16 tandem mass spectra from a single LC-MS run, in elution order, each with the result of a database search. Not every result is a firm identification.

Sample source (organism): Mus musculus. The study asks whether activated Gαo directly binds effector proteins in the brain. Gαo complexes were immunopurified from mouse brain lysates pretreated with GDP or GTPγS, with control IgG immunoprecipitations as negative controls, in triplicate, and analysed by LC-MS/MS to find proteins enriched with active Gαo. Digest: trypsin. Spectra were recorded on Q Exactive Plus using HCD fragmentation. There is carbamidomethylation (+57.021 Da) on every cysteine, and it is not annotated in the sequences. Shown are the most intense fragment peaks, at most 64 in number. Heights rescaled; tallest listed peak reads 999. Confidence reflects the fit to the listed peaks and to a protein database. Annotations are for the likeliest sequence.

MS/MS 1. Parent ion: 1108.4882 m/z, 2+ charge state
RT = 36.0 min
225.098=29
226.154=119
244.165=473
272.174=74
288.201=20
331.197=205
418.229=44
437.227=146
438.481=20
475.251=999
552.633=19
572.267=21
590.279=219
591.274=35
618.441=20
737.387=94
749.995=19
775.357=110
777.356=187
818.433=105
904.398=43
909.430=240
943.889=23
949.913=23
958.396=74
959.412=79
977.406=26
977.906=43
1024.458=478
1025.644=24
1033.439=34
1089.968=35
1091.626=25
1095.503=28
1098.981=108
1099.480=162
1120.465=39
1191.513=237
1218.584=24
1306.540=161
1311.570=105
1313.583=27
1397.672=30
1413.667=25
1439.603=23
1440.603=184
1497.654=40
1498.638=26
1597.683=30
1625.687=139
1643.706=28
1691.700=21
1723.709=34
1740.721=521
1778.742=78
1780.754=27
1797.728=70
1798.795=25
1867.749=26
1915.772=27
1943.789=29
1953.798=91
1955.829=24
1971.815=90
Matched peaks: y2 +PK (244.165) | y3 +S (331.197) | y4 +S (418.229) | y5 +G (475.251) | y6 +N[+0.9840] (590.279) | y8 +GQ (775.357) | y9 +E (904.398) | y10 +E (1033.439) | y11 +S (1120.465) | y12 +A (1191.513) | y13 +D (1306.540) | y17 (1691.700) | y18 +S (1778.742) | y19 +H (1915.772) | y19++ (958.396) | b3 +WLH (437.227) | b6 +SGR (737.387) | b8 +GD (909.430) | b9 +D (1024.458) | b10 +A (1095.503) | b12 +SE (1311.570) | b13 +E (1440.603) | b14 +G (1497.654) | b15 +Q (1625.687) | b16 +N[+0.9840] (1740.721) | b17 +G (1797.728) | b19 +SS (1971.815) | y2-H2O (226.154) | y6-H2O (572.267) | b16-NH3 (1723.709) | b18-NH3 (1867.749) | b19-H2O (1953.798) | b19-H2O++ (977.406) | b19-NH3++ (977.906) | a2 (272.174) | p-H2O++ (1098.981) | p-NH3++ (1099.480) | internal-HS (225.098)
Likeliest peptide: WLHSGRGDDASEEGQN[+0.9840]GSSPK isolated at M+1
Estimated probability: 0.90

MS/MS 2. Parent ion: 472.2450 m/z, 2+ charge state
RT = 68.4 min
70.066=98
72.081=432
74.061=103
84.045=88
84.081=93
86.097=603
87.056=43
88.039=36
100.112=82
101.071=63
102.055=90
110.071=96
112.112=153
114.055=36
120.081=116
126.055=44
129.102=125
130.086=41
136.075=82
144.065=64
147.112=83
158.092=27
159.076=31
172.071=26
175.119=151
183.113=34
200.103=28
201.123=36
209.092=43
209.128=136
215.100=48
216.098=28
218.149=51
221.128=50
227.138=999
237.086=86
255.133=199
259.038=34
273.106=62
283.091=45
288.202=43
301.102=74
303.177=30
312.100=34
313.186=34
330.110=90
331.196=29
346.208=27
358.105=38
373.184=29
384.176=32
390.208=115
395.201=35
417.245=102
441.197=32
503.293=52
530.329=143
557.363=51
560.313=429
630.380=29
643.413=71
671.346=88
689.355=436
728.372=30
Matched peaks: y1 +R (175.119) | y2 +Q (303.177) | y3 +S (390.208) | y4 +L (503.293) | y5 +G (560.313) | y6 +E (689.355) | b2 +[+26.0157]-DL (255.133) | b3 +E (384.176) | b4 +G (441.197) | y1-NH3 (158.092) | y3-NH3 (373.184) | y6-H2O (671.346) | a1 (114.055) | a2 (227.138) | internal-LS-H2O (183.113) | internal-LS (201.123) | internal-SQ (216.098) | Imm-E-H2O (84.045) | Imm-L/I (86.097) | Imm-D (88.039) | Imm-Q (101.071) | Imm-E (102.055)
Likeliest peptide: [+26.0157]-DLEGLSQR
Estimated probability: 0.85

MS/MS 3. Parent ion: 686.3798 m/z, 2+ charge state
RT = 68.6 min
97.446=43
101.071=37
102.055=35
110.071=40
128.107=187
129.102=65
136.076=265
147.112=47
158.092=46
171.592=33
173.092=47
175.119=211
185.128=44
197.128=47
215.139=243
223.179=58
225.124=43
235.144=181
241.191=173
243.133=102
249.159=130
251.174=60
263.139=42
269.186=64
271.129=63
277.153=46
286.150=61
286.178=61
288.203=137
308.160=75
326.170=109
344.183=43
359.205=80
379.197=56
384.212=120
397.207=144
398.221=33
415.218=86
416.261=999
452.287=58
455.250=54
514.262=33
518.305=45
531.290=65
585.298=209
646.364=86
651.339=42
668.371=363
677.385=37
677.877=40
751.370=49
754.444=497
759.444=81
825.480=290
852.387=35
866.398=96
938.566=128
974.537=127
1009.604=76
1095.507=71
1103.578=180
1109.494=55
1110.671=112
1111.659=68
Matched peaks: y1 +R (175.119) | y4 +SQK (518.305) | y5 +Q (646.364) | y6 +L (759.444) | y8 +SQ (974.537) | y9 +E (1103.578) | b2 +[+42.0106]-LL (269.186) | y1-NH3 (158.092) | b2-H2O (251.174) | a1 (128.107) | a2 (241.191) | p-H2O++ (677.385) | p-NH3++ (677.877) | Imm-Q (101.071) | Imm-E (102.055)
Likeliest peptide: [+42.0106]-LLESQLQSQKR
Estimated probability: 0.80

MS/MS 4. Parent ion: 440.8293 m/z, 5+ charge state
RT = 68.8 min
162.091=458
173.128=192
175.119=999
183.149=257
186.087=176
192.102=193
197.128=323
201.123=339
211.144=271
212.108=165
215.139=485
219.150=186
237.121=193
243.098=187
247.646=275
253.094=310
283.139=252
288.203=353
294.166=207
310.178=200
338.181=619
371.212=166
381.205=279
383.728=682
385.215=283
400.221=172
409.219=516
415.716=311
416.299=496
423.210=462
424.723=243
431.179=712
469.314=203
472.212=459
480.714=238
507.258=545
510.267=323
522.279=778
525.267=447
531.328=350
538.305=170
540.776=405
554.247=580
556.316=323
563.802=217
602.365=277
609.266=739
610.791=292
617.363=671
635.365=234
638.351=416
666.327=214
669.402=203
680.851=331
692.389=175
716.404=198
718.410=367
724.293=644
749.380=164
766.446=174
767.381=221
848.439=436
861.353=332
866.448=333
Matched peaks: y1 +R (175.119) | y3 +CH (472.212) | y4 +H (609.266) | y5 +D (724.293) | y6 +H (861.353) | y6++ (431.179) | y7++ +V (480.714) | y8++ +F (554.247) | y9++ +L (610.791) | b2 +RH (294.166) | b3 +E (423.210) | b3++ (212.108) | b4 +V (522.279) | b5 +I (635.365) | b6 +G (692.389) | b8 +SS (866.448) | b6-NH3++ (338.181) | b7-H2O++ (381.205) | b8-H2O (848.439) | b8-H2O++ (424.723) | internal-SL-CO (173.128) | internal-SL (201.123) | internal-HD (253.094)
Likeliest peptide: RHEVIGSSLLFVHDHCHR isolated at M+1
Estimated probability: 0.90

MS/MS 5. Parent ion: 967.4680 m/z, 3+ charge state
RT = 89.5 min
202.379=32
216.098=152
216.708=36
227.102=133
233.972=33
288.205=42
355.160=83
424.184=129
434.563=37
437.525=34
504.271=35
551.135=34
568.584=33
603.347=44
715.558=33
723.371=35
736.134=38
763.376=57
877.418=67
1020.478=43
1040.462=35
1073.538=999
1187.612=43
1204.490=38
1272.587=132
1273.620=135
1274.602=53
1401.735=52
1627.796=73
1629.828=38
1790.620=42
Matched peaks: y2 +LR (288.205) | y4 +SE (504.271) | y5 +V (603.347) | y6 +C (763.376) | y7 +N (877.418) | y9 +PV (1073.538) | y12 +QSL (1401.735) | y14 +PE (1627.796) | b2 +SQ (216.098) | b12 (1272.587) | internal-PE (227.102) | internal-PEQ (355.160)
Likeliest peptide: SQDTTNKPQSNAPEQSLPVNCVSELR isolated at M+1
Estimated probability: 0.90

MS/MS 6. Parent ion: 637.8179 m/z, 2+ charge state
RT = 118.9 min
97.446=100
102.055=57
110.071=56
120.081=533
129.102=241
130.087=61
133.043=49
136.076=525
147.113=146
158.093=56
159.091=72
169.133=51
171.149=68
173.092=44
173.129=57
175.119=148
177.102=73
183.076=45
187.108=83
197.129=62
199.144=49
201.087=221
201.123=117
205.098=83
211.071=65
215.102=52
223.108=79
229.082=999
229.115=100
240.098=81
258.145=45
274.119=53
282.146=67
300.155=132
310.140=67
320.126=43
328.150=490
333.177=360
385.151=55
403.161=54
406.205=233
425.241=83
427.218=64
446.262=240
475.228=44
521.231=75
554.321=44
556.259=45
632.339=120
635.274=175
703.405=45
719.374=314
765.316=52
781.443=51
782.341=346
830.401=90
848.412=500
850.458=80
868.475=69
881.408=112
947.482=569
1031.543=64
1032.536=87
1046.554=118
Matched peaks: y1 +K (147.113) | y3 +GE (333.177) | y4 +I (446.262) | y5 +W (632.339) | y6 +S (719.374) | y7 +E (848.412) | y8 +V (947.482) | y9 +V (1046.554) | b2 +[+42.0106]-AD (229.082) | b3 +V (328.150) | b4 +V (427.218) | b5 +E (556.259) | y1-H2O (129.102) | y1-NH3 (130.087) | y2-H2O (258.145) | y7-H2O (830.401) | b2-H2O (211.071) | b3-H2O (310.140) | a2 (201.087) | a3 (300.155) | internal-VV-CO (171.149) | internal-DV-CO (187.108) | internal-VV (199.144) | internal-DV (215.102) | internal-SW (274.119) | internal-ESW-H2O (385.151) | internal-ESW (403.161) | Imm-E (102.055) | Imm-W (159.091)
Likeliest peptide: [+42.0106]-ADVVESWIGEK
Estimated probability: 0.85

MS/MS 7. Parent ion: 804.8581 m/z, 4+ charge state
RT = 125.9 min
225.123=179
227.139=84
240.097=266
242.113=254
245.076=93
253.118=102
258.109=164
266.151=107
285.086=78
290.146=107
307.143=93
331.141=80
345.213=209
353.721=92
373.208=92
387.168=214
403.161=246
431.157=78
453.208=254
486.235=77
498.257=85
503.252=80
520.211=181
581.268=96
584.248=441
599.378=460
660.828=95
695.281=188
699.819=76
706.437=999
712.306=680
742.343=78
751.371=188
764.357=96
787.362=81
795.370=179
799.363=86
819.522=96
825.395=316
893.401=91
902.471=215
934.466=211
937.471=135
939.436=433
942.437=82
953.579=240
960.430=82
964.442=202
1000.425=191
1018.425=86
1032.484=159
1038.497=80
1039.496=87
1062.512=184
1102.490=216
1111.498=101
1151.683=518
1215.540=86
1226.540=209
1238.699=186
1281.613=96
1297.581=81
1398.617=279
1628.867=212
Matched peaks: y2 +DR (290.146) | y3 +Y (453.208) | y4 +M (584.248) | y5 +Q (712.306) | y6 +I (825.395) | y7 +N (939.436) | y8 +Y (1102.490) | b4 (503.252) | b6 +EY (795.370) | b8 +DK (1038.497) | y5-NH3 (695.281) | y14-H2O++ (893.401) | b2-NH3 (240.097) | b3-NH3 (387.168) | b4-NH3 (486.235) | internal-TWD (403.161) | internal-WDE (431.157) | b8 isotope (1039.496)
Likeliest peptide: QQFVEYDKNSDGAVTWDEYNIQMYDR isolated at M+2
Estimated probability: 0.85

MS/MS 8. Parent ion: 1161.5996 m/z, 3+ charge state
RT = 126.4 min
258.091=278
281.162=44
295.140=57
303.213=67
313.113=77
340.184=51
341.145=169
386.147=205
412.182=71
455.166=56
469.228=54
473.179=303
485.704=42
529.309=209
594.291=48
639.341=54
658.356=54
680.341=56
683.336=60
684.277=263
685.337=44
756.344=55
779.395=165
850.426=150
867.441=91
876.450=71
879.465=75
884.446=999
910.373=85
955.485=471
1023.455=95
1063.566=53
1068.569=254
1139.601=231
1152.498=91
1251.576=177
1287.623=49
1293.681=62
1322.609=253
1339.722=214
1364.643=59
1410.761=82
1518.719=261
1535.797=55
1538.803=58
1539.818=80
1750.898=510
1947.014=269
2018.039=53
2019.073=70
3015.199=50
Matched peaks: y2 +RK (303.213) | y4 +PE (529.309) | y5 +E (658.356) | y7 +PE (884.446) | y8 +A (955.485) | y9 +L (1068.569) | y10 +A (1139.601) | y12 +SL (1339.722) | y13 +A (1410.761) | y14 +Q (1538.803) | y16 +PD (1750.898) | y18 +PV (1947.014) | y19 +A (2018.039) | b6 (685.337) | b12 (1364.643) | y16-NH3++ (867.441) | internal-PC (258.091) | internal-PEL (340.184) | internal-NPE (341.145) | internal-PCQ (386.147) | internal-PDQA (412.182) | internal-PELE (469.228) | internal-PCQS (473.179) | internal-PCQSPN (684.277) | y14 isotope (1539.818)
Likeliest peptide: VLPCQSPNPELEVAPVPDQASLALAPEEPERK isolated at M+2
Estimated probability: 0.90

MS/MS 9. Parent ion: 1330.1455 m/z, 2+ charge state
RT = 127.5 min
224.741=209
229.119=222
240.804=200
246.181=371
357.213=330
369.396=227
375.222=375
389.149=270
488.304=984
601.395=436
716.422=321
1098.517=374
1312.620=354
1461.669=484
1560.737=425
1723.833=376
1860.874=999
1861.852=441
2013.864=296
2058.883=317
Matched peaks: y2 +VK (246.181) | y3 +E (375.222) | y4 +I (488.304) | y5 +L (601.395) | y6 +D (716.422) | y12 (1461.669) | y13 +V (1560.737) | y14 +Y (1723.833) | y15 +H (1860.874) | b10 (1098.517) | b12 +VD (1312.620) | y3-H2O (357.213) | internal-EV (229.119) | internal-DCI (389.149)
Likeliest peptide: EGLGVNEVHYVDNQDCIDLIEVK isolated at M+1
Estimated probability: 0.90

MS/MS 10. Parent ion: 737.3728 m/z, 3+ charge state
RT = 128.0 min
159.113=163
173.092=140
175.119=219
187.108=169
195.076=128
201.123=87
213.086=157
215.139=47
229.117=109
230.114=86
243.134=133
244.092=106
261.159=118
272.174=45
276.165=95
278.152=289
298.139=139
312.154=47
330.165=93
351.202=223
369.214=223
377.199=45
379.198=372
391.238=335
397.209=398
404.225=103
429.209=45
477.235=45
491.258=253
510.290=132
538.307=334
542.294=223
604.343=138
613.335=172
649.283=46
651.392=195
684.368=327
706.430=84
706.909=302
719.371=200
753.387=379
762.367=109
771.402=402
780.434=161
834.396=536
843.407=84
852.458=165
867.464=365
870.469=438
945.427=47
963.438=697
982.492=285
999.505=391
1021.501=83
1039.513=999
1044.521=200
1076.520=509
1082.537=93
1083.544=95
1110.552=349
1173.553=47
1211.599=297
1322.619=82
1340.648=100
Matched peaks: y2 +MK (278.152) | y3 +L (391.238) | y4 +F (538.307) | y5 +L (651.392) | y6 +E (780.434) | y7 +S (867.464) | y8 +D (982.492) | y9 +G (1039.513) | y10 +A (1110.552) | y11 +T (1211.599) | y12 +E (1340.648) | b4 (429.209) | b5 +L (542.294) | b6 +A (613.335) | b7 +A (684.368) | b8 +S (771.402) | b9 +V (870.469) | b10 +E (999.505) | y9-H2O (1021.501) | b8-H2O (753.387) | b8-H2O++ (377.199) | b9-H2O (852.458) | b10-H2O++ (491.258) | internal-SV-CO (159.113) | internal-TA (173.092) | internal-SV (187.108) | internal-VE-CO (201.123) | internal-EL-CO (215.139) | internal-VE (229.117) | internal-AAS (230.114) | internal-EL (243.134) | internal-AGD (244.092) | internal-LF (261.159) | internal-VET-H2O (312.154) | internal-VET (330.165) | internal-SELF (477.235)
Likeliest peptide: KN[+0.9840]GQLAASVETAGDSELFLMK
Estimated probability: 0.90
Could also be: KNGQ[+0.9840]LAASVETAGDSELFLMK - 0.05
The peaks do not settle the modification site.

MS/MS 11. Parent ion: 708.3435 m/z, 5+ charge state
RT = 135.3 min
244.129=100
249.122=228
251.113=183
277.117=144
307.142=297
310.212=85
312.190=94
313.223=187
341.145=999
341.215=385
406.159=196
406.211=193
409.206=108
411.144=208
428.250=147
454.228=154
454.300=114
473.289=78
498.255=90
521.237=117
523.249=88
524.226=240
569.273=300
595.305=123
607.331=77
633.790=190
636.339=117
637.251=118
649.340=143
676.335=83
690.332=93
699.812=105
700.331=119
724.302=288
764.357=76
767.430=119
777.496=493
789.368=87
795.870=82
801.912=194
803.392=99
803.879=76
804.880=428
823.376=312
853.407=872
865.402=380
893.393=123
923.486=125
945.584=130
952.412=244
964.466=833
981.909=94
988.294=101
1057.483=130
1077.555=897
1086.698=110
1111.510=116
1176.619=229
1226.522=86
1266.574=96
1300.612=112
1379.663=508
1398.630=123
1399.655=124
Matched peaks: y2 +CK (307.142) | y3 +V (406.211) | y4 +D (521.237) | y5 +K (649.340) | y6 +D (764.357) | y7 +E (893.393) | y9 +FA (1111.510) | y10 +D (1226.522) | y12 +TA (1398.630) | y12++ (699.812) | y14++ +PL (804.880) | y15++ +P (853.407) | y15+++ (569.273) | b2 +[+26.0157]-SH (251.113) | b3 +C (411.144) | b4 +I (524.226) | b6 +AE (724.302) | b7 +V (823.376) | b8 +E (952.412) | b11 +KDA (1266.574) | b11++ (633.790) | b12 +I (1379.663) | b12++ (690.332) | b18+++ (676.335) | y14-H2O++ (795.870) | internal-KD (244.129) | internal-PLT (312.190) | internal-PEN (341.145) | internal-KDAI (428.250) | internal-IPEN (454.228) | internal-PLTAD (498.255) | internal-PPLTAD (595.305)
Likeliest peptide: [+26.0157]-SHCIAEVEKDAIPENLPPLTADFAEDKDVCK
Estimated probability: 0.75

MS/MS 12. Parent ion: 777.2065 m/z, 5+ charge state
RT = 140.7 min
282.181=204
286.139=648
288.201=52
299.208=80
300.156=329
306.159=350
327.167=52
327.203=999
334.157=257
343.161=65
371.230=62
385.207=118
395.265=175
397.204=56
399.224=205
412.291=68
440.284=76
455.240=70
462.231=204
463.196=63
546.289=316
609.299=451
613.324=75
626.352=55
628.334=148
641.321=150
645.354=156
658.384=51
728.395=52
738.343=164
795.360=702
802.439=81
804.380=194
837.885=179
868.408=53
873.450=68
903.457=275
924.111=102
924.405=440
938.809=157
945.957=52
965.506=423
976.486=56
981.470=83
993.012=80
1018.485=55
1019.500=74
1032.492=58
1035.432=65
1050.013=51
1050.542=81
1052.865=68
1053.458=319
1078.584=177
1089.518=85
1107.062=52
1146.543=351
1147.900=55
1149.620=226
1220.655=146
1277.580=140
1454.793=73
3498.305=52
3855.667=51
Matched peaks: y7 (802.439) | y8 +Y (965.506) | y9 +I (1078.584) | y10 +A (1149.620) | y11 +A (1220.655) | y16++ (873.450) | y19++ +DHT (1050.013) | y28+++ (1019.500) | b3 +VNI (327.203) | b4 +I (440.284) | b6 +GE (626.352) | b10-NH3 (1050.542) | a3 (299.208) | a4 (412.291) | internal-GEV (286.139) | internal-IGE (300.156) | internal-VDQ (343.161) | internal-GEVV (385.207) | internal-IGEV (399.224)
Likeliest peptide: VNIIGEVVDQGSTDLKIDHTGFSPHAAIYSTRPDVK isolated at M+2
Estimated probability: 0.90

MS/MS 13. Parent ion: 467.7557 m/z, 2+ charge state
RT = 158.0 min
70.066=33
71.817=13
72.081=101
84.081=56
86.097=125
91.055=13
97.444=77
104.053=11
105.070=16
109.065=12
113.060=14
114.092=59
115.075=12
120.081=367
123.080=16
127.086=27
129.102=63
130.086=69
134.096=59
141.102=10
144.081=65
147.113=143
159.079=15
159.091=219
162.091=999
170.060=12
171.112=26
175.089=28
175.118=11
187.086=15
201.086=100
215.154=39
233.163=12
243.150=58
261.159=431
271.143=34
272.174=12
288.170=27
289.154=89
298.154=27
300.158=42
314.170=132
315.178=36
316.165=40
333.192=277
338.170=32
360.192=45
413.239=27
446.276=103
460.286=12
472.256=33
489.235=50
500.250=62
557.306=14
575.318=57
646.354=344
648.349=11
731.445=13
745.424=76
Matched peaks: y1 +K (147.113) | y2 +W (333.192) | y3 +L (446.276) | y4 +E (575.318) | y5 +A (646.354) | y6 +V (745.424) | b2 +[+42.0106]-FV (289.154) | b3 +A (360.192) | b4 +E (489.235) | y1-H2O (129.102) | y1-NH3 (130.086) | y2-NH3 (316.165) | y4-H2O (557.306) | b2-H2O (271.143) | a1 (162.091) | a2 (261.159) | internal-VA (171.112) | internal-AE (201.086) | internal-AEL (314.170) | internal-VAEL (413.239) | internal-AELW (500.250) | Imm-V (72.081) | Imm-K-NH3 (84.081) | Imm-L/I (86.097) | Imm-F (120.081) | Imm-W (159.091)
Likeliest peptide: [+42.0106]-FVAELWK
Estimated probability: 0.90

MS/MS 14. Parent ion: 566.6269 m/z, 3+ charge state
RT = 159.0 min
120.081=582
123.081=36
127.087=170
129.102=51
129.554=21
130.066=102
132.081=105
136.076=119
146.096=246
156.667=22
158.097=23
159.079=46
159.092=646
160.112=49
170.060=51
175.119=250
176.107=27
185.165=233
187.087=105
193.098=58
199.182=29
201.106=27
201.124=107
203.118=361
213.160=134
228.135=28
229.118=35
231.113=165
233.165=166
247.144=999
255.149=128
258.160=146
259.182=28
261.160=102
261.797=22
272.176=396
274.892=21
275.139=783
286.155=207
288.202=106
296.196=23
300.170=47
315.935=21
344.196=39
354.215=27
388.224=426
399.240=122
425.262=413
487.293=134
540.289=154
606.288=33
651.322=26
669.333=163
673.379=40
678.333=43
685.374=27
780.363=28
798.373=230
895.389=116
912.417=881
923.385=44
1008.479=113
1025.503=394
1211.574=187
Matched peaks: y1 +R (175.119) | y2 +L (288.202) | y3 +H (425.262) | y4 +D (540.289) | y5 +E (669.333) | y6 +E (798.373) | y7 +N (912.417) | y8 +I (1025.503) | y9 +W (1211.574) | y9++ (606.288) | b2 +[+26.0157]-TF (275.139) | b3 +L (388.224) | b4 +V (487.293) | b5 +W (673.379) | y5-H2O (651.322) | y6-H2O (780.363) | y7-NH3 (895.389) | y8-NH3 (1008.479) | a2 (247.144) | internal-LV-CO (185.165) | internal-LV (213.160) | internal-IN (228.135) | internal-FL-CO (233.165) | internal-VW-CO (258.160) | internal-FL (261.160) | internal-WI-CO (272.176) | internal-VW (286.155) | internal-WI (300.170) | internal-LVW (399.240) | Imm-F (120.081) | Imm-W (159.092)
Likeliest peptide: [+26.0157]-TFLVWINEEDHLR
Estimated probability: 0.85

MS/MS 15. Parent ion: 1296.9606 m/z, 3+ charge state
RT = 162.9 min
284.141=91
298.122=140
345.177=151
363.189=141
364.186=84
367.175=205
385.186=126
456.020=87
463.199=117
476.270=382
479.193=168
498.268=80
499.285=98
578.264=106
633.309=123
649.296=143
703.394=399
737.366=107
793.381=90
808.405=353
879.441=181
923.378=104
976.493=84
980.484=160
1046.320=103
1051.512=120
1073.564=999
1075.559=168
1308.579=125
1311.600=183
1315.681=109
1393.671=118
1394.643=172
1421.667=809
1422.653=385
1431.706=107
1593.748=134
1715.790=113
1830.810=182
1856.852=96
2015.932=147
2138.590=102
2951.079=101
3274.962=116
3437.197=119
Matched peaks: y3 +ESK (363.189) | y4 +I (476.270) | y6 +NL (703.394) | y9 +PCI (1073.564) | y11 +NQ (1315.681) | y13 +YD (1593.748) | b7 (923.378) | b10 +KEQ (1308.579) | b11 +I (1421.667) | y3-H2O (345.177) | a11 (1393.671) | internal-PW (284.141) | internal-PWT-H2O (367.175) | internal-PWT (385.186) | internal-IPWT (498.268) | internal-KEQI (499.285)
Likeliest peptide: LEQEEYMKEQIPWTLIDFYDNQPCINLIESK isolated at M+2
Estimated probability: 0.90

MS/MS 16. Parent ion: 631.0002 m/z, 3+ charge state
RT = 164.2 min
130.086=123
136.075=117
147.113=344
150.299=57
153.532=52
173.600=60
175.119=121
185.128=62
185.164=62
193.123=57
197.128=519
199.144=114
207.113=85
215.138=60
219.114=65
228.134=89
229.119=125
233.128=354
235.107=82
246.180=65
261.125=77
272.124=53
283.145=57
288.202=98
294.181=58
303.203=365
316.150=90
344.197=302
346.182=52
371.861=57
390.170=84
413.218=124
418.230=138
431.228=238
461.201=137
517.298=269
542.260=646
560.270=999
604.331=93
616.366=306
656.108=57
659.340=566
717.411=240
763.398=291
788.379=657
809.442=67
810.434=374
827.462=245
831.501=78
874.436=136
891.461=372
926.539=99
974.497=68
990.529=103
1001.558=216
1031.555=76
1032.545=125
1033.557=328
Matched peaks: y1 +K (147.113) | y2 +V (246.180) | y3 +G (303.203) | y4 +D (418.230) | y5 +V (517.298) | y6 +V (616.366) | y7 +M[+15.9949] (763.398) | y8 +Q (891.461) | y9 +V (990.529) | b2 +[+26.0157]-LG (197.128) | b3 +F (344.197) | b4 +S (431.228) | b5 +E (560.270) | b6 +V (659.340) | b7 +E (788.379) | y1-NH3 (130.086) | y8-CH4SO (827.462) | y8-NH3 (874.436) | b4-H2O (413.218) | b5-H2O (542.260) | internal-VV (199.144) | internal-FS-CO (207.113) | internal-VQ (228.134) | internal-EV (229.119) | internal-FS (235.107) | internal-VDG (272.124) | internal-SEV (316.150) | internal-M[+15.9949]VV (346.182)
Likeliest peptide: [+26.0157]-LGFSEVELVQM[+15.9949]VVDGVK
Estimated probability: 0.90